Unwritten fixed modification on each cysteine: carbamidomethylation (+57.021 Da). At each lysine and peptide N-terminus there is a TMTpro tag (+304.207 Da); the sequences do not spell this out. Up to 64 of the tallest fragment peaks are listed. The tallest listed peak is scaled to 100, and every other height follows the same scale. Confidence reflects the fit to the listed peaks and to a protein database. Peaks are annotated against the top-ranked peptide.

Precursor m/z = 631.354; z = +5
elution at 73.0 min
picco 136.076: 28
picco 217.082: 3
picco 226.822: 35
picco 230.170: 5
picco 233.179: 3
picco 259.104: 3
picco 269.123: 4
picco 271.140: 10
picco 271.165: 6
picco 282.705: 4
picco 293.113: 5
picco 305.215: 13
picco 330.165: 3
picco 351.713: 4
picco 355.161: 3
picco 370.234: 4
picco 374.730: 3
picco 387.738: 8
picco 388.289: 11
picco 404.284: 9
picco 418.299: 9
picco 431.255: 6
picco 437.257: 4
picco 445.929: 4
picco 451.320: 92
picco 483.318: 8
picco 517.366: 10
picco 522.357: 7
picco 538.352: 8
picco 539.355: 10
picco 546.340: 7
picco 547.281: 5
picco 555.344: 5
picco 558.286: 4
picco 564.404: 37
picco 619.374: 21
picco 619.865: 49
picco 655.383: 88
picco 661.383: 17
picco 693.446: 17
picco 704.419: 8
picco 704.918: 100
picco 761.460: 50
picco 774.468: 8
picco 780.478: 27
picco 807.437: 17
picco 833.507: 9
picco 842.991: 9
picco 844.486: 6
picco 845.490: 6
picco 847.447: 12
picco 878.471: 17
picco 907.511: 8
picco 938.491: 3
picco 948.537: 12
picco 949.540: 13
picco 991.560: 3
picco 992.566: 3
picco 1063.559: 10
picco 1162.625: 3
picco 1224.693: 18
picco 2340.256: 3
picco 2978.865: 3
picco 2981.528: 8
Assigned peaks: Imm-Y 136.076, internal SE 217.082, internal SGN 259.104, internal GNV 271.140, y2^2+ 282.705, internal YE 293.113, tag ion 305.215, internal SEI 330.165, b1 418.299, y1 451.320, b3^2+ 483.318, b5-H2O^2+ 546.340, b5^2+ 555.344, y2 564.404, b6^2+ 619.865, b7^2+ 655.383, y3 693.446, b8^2+ 704.918, b9^2+ 761.460, y4 780.478, b10^2+ 842.991, b11^2+ 907.511
Suggested sequence: LKDGSEAVLYETTSGNVSEIK
Confidence: 0.99
Formula: C120[13C]21H233N27[15N]6O46; Backbone bonds with an ion: 13 of 20; Taxon: Bdellovibrio bacteriovorus

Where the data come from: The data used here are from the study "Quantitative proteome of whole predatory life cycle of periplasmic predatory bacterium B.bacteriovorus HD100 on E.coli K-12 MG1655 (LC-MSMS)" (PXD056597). The sample comes from Bdellovibrio bacteriovorus HD100. Experimental condition: strain: HD100 and K-12 MG1655; material: cell pellet; genotype: wild type; medium: Ca/HEPES buffer. The proteins were cleaved with trypsin. Instrument of acquisition: Orbitrap Fusion Lumos.